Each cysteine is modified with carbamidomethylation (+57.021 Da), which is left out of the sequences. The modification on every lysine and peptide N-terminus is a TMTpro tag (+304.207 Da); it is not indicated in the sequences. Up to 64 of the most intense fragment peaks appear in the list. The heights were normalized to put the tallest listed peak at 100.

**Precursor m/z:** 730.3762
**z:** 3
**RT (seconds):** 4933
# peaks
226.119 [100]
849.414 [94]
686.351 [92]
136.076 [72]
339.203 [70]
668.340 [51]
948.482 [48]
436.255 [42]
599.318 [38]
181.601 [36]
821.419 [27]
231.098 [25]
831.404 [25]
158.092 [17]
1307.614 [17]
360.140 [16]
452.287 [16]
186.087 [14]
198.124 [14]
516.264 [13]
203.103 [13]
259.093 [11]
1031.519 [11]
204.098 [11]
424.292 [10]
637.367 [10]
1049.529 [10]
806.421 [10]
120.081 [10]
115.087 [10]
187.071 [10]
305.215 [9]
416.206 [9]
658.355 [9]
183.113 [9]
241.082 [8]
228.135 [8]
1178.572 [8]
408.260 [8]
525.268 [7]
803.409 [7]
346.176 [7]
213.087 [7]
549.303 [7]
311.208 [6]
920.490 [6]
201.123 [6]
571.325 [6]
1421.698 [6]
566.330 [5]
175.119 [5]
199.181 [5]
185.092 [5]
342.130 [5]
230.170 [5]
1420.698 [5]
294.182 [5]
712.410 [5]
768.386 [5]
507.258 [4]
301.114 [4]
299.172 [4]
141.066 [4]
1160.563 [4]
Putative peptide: MYSYVTEELPQLINAN
Confidence: 0.99
Formula: C92[13C]7H154N20[15N]2O31S
Mass error: +1.0 ppm
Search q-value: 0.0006
Organism: Mus musculus
Neutral mass: 2188.107 Da
Termini: one end was not made by the enzyme
Residues whose order the peaks leave open: P10-N14, A15-N16
Fragment annotation: [(226.119, "int PQ"), (849.414, "b4"), (686.351, "b3"), (136.076, "imm. Y"), (339.203, "int LPQ"), (668.340, "b3-H2O"), (948.482, "b5"), (436.255, "b1"), (599.318, "b2"), (821.419, "a4"), (231.098, "int TE"), (831.404, "b4-H2O"), (1307.614, "b8"), (360.140, "int TEE"), (452.287, "int LPQL"), (186.087, "y2-H2O"), (198.124, "int PQ-CO"), (203.103, "int TE-CO"), (259.093, "int EE"), (1031.519, "b6-H2O"), (204.098, "y2"), (637.367, "int PQLINA"), (1049.529, "b6"), (187.071, "y2-NH3"), (305.215, "whole tag"), (658.355, "a3"), (183.113, "int VT-H2O"), (241.082, "int EE-H2O"), (228.135, "int IN"), (1178.572, "b7"), (408.260, "a1"), (213.087, "int TE-H2O"), (920.490, "a5"), (201.123, "int VT"), (571.325, "a2"), (1421.698, "b9 M+1"), (566.330, "int PQLIN"), (342.130, "int TEE-H2O"), (1420.698, "b9"), (301.114, "y3-NH3"), (299.172, "int INA"), (1160.563, "b7-H2O")]

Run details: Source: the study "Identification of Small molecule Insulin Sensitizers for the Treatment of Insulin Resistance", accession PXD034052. Taxonomy: Mus musculus. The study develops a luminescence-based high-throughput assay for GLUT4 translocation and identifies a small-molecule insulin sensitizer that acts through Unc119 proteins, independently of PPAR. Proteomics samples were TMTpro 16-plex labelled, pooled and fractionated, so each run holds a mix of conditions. For digestion, trypsin was used. The fragmentation method was HCD, and the measurements were made on Orbitrap Eclipse.